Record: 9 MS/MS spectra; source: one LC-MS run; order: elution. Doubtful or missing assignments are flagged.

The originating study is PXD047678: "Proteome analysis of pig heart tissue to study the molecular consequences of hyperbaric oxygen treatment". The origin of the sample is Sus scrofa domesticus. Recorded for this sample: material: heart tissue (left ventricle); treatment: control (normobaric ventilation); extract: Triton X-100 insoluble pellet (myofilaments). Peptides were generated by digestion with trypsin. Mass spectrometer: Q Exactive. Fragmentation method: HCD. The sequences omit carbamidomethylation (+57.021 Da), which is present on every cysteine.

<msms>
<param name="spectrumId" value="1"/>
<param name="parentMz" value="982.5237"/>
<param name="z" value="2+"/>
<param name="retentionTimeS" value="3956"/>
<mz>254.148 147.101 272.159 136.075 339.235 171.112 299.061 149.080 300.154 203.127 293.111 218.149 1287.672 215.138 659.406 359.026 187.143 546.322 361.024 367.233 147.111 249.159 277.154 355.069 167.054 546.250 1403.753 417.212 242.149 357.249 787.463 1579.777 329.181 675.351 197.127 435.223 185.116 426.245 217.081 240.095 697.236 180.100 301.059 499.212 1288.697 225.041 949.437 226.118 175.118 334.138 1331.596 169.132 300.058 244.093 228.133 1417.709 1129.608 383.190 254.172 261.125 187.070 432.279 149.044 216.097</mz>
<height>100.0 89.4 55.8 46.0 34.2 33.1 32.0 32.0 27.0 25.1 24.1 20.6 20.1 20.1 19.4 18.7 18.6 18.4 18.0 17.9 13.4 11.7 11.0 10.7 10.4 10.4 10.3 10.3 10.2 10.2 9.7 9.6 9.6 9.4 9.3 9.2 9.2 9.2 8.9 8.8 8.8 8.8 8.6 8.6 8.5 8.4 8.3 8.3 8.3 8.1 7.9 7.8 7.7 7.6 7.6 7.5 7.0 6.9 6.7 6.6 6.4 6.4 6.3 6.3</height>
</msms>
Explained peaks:
- 147.111: y1
- 218.149: y2
- 432.279: y4
- 546.322: y5
- 659.406: y6
- 787.463: y7
- 1129.608: y10
- 1287.672: y12
- 1579.777: y14
- 171.112: b2
- 272.159: b3
- 254.148: b3-H2O
- 367.233: b4-H2O
- 329.181: int. LNT
- 435.223: int. GTIY
- 136.075: immonium Y
Best match: IGTIYEGTS[+27.9949]NIQLNTIAK, probability 80%
Precursor neutral mass: 1963.033 Da

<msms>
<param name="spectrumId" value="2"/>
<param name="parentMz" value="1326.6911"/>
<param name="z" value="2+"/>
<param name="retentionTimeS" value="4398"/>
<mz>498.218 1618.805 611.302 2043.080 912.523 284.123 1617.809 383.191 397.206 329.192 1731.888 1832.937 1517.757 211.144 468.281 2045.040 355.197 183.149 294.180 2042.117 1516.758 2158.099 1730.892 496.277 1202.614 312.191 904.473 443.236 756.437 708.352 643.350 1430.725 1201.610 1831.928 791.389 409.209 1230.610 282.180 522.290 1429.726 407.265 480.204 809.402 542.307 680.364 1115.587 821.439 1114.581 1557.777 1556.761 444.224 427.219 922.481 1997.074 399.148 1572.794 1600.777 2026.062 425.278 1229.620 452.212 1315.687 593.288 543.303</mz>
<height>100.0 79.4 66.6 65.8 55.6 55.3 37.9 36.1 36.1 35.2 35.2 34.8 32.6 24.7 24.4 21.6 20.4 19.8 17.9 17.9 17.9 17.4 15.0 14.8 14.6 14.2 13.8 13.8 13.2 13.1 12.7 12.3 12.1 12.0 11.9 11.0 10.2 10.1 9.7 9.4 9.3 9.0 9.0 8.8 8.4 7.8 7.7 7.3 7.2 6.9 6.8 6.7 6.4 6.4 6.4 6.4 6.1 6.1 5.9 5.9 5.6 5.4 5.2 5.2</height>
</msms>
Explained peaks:
- 329.192: y3
- 443.236: y4
- 542.307: y5
- 643.350: y6
- 756.437: y7
- 912.523: y9
- 1114.581: y11
- 1201.610: y12
- 1429.726: y14
- 1516.758: y15
- 1617.809: y16
- 809.402: y16²⁺
- 1730.892: y17
- 1831.928: y18
- 211.144: b2
- 282.180: b3
- 397.206: b4
- 496.277: b5
- 611.302: b6
- 708.352: b7
- 821.439: b8
- 922.481: b9
- 1600.777: y16-NH3
- 593.288: b6-H2O
- 904.473: b9-H2O
- 183.149: a2
- 468.281: a5
- 680.364: a7
- 284.123: int. PAD
- 294.180: int. PLT-H2O
- 312.191: int. PLT
- 383.191: int. PADV
- 427.219: int. DPLT
- 498.218: int. PADVD
- 1115.587: y11 M+1
- 1202.614: y12 M+1
- 1430.725: y14 M+1
- 1517.757: y15 M+1
Best match: IPADVDPLTITSS[+27.9949]LSSDGVLTVNGPR, probability 75% or IPADVDPLTITSSLS[+27.9949]SDGVLTVNGPR, probability 5%
Precursor neutral mass: 2651.368 Da

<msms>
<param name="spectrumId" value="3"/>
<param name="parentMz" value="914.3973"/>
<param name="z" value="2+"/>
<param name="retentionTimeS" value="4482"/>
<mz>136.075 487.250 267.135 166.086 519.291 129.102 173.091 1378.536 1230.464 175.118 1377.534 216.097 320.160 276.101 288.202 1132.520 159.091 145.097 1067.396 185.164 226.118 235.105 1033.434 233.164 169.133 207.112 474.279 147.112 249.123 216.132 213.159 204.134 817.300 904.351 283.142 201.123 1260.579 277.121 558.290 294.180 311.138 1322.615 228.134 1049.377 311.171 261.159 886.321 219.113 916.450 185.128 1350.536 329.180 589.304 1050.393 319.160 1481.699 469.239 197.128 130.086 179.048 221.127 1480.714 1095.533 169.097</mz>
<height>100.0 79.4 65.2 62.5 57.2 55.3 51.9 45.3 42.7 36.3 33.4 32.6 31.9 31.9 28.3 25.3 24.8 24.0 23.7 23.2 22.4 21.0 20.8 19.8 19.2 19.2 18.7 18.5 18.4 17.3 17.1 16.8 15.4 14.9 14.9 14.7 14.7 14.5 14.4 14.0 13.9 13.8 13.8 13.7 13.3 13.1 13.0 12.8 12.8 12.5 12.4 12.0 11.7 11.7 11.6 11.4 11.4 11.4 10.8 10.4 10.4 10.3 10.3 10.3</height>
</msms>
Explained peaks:
- 166.086: y1
- 267.135: y2
- 216.097: b2
- 817.300: b7
- 904.351: b8
- 1067.396: b9
- 1230.464: b10
- 1377.534: b11
- 249.123: y2-H2O
- 320.160: y3-H2O
- 886.321: b8-H2O
- 1049.377: b9-H2O
- 1050.393: b9-NH3
- 136.075: immonium Y
- 1378.536: b11 M+1
Best match: SQEGYDHSYYFIATF, probability 99%
Bonds covered: 8 of 14 | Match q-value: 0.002 | Precursor neutral mass: 1826.780 Da

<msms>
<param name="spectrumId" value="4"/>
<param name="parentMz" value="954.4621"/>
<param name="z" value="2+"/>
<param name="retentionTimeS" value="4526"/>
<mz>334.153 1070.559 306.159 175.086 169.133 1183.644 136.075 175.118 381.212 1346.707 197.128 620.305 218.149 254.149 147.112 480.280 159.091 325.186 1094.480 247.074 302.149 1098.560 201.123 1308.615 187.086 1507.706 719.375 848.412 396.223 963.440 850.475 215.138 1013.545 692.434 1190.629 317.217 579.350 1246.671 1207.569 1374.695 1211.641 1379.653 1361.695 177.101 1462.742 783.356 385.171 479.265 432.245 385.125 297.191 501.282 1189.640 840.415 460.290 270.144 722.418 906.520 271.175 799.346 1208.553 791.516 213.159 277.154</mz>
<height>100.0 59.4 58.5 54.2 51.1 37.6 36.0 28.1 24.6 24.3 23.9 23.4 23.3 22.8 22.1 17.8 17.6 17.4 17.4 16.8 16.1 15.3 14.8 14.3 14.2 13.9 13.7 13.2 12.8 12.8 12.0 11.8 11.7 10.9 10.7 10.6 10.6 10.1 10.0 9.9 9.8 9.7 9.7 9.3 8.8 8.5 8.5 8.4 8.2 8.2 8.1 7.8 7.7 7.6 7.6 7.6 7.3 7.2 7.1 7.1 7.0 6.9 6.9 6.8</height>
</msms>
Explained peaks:
- 147.112: y1
- 218.149: y2
- 317.217: y3
- 432.245: y4
- 620.305: y6
- 719.375: y7
- 848.412: y8
- 963.440: y9
- 1094.480: y10
- 1207.569: y11
- 1308.615: y12
- 1379.653: y13
- 1507.706: y15
- 302.149: b3
- 201.123: y2-NH3
- 187.086: b2-H2O
- 177.101: a2
- 254.149: int. PVG
- 325.186: int. PVGA
- 396.223: int. PVGAA
Best match: GFPVGAATLMDEVGMDVAK, probability 99%
Bonds covered: 14 of 18 | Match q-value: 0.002 | Precursor neutral mass: 1906.910 Da

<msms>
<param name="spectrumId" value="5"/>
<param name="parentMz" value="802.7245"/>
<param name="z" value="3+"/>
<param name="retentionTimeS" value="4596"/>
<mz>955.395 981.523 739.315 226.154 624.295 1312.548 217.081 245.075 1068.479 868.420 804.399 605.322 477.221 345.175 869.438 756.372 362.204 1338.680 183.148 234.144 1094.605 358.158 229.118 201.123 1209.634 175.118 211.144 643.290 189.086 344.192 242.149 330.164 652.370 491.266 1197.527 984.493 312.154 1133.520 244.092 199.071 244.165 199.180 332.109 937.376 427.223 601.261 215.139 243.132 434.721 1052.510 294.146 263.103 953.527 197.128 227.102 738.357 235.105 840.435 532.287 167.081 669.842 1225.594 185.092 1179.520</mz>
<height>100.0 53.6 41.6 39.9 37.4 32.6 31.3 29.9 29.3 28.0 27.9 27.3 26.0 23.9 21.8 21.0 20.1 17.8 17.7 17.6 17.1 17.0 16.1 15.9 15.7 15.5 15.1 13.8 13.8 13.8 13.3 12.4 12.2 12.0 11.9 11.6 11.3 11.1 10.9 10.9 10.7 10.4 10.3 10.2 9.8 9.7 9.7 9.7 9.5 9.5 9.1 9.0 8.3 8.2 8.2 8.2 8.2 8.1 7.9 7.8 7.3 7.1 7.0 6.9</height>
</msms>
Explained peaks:
- 234.144: y2
- 362.204: y3
- 477.221: y4
- 624.295: y5
- 739.315: y6
- 955.395: y8
- 1068.479: y9
- 1197.527: y10
- 1312.548: y11
- 226.154: b2
- 652.370: b6
- 434.721: b8²⁺
- 981.523: b9
- 491.266: b9²⁺
- 1094.605: b10
- 1209.634: b11
- 605.322: b11²⁺
- 1338.680: b12
- 669.842: b12²⁺
- 344.192: y3-H2O
- 345.175: y3-NH3
- 937.376: y8-H2O
- 1179.520: y10-H2O
- 953.527: a9
- 183.148: int. PL-CO
- 189.086: int. SE-CO
- 199.071: int. SE-H2O
- 201.123: int. LS
- 211.144: int. PL
- 215.139: int. EL-CO
- 217.081: int. SE
- 229.118: int. ID
- 235.105: int. DF-CO
- 243.132: int. EL
- 244.092: int. DQ
- 245.075: int. DE
- 263.103: int. DF
- 312.154: int. LSE-H2O
- 330.164: int. LSE
- 332.109: int. SED
- 358.158: int. IDE
- 643.290: int. PLSESE
Best match: PKPLSESELIDELSEDFDQSK, probability 99%
Bonds covered: 13 of 20 | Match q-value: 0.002 | Precursor neutral mass: 2405.152 Da

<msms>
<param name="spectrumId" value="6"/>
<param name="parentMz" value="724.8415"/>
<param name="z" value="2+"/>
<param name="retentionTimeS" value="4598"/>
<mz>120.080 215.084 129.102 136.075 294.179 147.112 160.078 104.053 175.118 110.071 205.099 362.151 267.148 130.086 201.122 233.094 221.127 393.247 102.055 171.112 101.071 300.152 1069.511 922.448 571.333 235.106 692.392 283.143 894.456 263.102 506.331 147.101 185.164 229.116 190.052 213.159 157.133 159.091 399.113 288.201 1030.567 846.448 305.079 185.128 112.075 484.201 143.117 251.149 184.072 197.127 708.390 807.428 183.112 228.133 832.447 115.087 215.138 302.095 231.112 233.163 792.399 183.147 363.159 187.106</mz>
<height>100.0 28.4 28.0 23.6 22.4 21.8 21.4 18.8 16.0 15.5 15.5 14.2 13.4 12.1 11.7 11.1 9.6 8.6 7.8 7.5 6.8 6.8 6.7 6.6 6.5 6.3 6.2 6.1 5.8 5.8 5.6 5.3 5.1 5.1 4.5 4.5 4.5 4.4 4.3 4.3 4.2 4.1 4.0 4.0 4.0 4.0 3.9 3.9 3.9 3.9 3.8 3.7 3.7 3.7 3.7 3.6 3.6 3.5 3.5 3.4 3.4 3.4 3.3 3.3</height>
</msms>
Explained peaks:
- 147.112: y1
- 294.179: y2
- 393.247: y3
- 506.331: y4
- 692.392: y6
- 922.448: y8
- 1069.511: y9
- 233.094: b2
- 129.102: y1-H2O
- 130.086: y1-NH3
- 215.084: b2-H2O
- 362.151: b3-H2O
- 205.099: a2
- 185.164: int. LV-CO
- 213.159: int. LV
- 235.106: int. FS[+27.9949]-CO
- 263.102: int. FS[+27.9949]
- 300.152: int. GEL
- 302.095: int. DGE
- 102.055: immonium E
- 104.053: immonium M
- 120.080: immonium F
Best match: MTFFS[+27.9949]DGELVFK, probability 90%
Bonds covered: 8 of 11 | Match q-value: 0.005 | Precursor neutral mass: 1447.668 Da

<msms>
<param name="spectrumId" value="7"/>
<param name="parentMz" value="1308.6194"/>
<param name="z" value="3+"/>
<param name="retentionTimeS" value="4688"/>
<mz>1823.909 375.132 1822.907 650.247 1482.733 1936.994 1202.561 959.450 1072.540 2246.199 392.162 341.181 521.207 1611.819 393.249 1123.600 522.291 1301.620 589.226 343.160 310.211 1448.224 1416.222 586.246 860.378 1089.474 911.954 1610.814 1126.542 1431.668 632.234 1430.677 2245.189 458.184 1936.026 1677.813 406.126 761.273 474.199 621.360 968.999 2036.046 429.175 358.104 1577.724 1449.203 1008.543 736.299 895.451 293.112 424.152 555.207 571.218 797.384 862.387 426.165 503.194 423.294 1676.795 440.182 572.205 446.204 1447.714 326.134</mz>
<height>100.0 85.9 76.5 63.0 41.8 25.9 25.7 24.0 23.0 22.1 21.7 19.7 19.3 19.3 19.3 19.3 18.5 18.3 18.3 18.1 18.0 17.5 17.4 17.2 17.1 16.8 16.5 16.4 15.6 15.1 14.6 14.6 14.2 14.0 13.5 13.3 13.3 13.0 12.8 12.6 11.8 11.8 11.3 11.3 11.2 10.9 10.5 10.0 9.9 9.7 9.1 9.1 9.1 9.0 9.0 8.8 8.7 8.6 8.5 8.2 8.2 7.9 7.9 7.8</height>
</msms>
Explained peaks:
- 393.249: y3
- 522.291: y4
- 621.360: y5
- 1482.733: y12
- 1610.814: y13
- 1822.907: y15
- 911.954: y15²⁺
- 2245.189: y19
- 1447.714: y24²⁺
- 375.132: b3
- 474.199: b4
- 589.226: b5
- 736.299: b6
- 358.104: b3-NH3
- 571.218: b5-H2O
- 572.205: b5-NH3
- 446.204: a4
- 310.211: int. PIV
- 341.181: int. PDK
- 343.160: int. NEV
- 392.162: int. PFM[+15.9949]
- 406.126: int. M[+15.9949]EE
- 423.294: int. PIVI
- 424.152: int. FM[+15.9949]E
- 426.165: int. DFY
- 440.182: int. FYE
- 458.184: int. NEVD
- 521.207: int. EPFM[+15.9949]
- 555.207: int. DFYE
- 650.247: int. PFM[+15.9949]EE
- 1448.224: y24²⁺ M+1
- 1611.819: y13 M+1
- 1823.909: y15 M+1
- 2246.199: y19 M+1
Best match: MNEVDFYEPFM[+15.9949]EEPIVIPDKPYTEEEIVEFVK isolated at M+2, probability 90%
Bonds covered: 12 of 31 | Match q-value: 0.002 | Precursor neutral mass: 3922.836 Da (M+2 peak)

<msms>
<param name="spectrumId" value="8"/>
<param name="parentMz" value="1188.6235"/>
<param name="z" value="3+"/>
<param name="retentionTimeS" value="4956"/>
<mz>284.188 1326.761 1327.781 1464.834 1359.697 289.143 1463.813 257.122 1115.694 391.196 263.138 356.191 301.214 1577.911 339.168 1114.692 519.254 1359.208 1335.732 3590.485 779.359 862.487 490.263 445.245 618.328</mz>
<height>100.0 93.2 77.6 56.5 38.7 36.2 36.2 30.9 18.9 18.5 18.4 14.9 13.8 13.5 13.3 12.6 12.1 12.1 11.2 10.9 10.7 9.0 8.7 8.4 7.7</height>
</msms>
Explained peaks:
- 1114.692: y10
- 1326.761: y12
- 1463.813: y13
- 862.487: y15²⁺
- 1359.208: y23²⁺
- 263.138: b2
- 391.196: b3
- 519.254: b4
- 618.328: b5
- 356.191: int. VQQ
- 1115.694: y10 M+1
Best match: YVQQVQVSCFN[+0.9840]ELEIFIHPDGVIPVLTFLR isolated at M+2, probability 85%
Bonds covered: 9 of 29 | Precursor neutral mass: 3562.849 Da (M+2 peak)

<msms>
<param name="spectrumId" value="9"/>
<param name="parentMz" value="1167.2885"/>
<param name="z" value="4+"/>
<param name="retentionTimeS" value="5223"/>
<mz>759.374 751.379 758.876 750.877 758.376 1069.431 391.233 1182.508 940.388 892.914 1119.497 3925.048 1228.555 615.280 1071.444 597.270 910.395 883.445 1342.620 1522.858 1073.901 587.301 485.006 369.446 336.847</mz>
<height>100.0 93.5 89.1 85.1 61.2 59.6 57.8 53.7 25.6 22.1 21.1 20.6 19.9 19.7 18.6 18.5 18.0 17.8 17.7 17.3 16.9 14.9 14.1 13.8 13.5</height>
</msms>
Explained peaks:
- 391.233: y3
- 940.388: y7
- 1069.431: y8
- 1182.508: y9
- 615.280: b5
- 1119.497: b9
- 597.270: b5-H2O
Best match: EGIEWEFIDFGMDLQACIDLIEKPMGIMSILEEECMFPK isolated at M+2, probability 35% or EGIEWEFIDFGMDLQ[+0.9840]ACIDLIEKPMGIMSILEEECMFPK isolated at M+1, probability 25%
Precursor neutral mass: 4665.125 Da (M+2 peak)